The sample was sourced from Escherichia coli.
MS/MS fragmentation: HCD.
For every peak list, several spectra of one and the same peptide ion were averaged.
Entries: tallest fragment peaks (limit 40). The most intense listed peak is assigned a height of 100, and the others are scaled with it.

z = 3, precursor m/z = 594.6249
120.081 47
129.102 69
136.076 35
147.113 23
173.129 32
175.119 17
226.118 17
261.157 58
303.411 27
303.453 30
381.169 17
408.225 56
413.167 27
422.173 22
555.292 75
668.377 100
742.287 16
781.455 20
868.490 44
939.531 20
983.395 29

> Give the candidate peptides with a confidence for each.
KFM[Oxidation]GM[Oxidation]DTASILFFNK
Conf.: high

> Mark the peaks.
147.113 (y1); 261.157 (y2); 408.225 (y3); 555.292 (y4); 668.377 (y5); 781.455 (y6); 868.490 (y7); 939.531 (y8); 742.287 (b6); 422.173 (b7++); 129.102 (y1-H2O); 413.167 (b7-H2O++); 983.395 (b9-H2O); 120.081 (Imm-F)

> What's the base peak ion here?
Identity of m/z 668.377: y5 - the last 5 residues (LFFNK), charge 1+.

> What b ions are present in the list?
b6 and b7.

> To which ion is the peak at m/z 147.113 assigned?
It is y1 at m/z 147.113: the last residue (K), charge 1+.

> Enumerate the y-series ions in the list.
y1, y2, y3, y4, y5, y6, y7 and y8.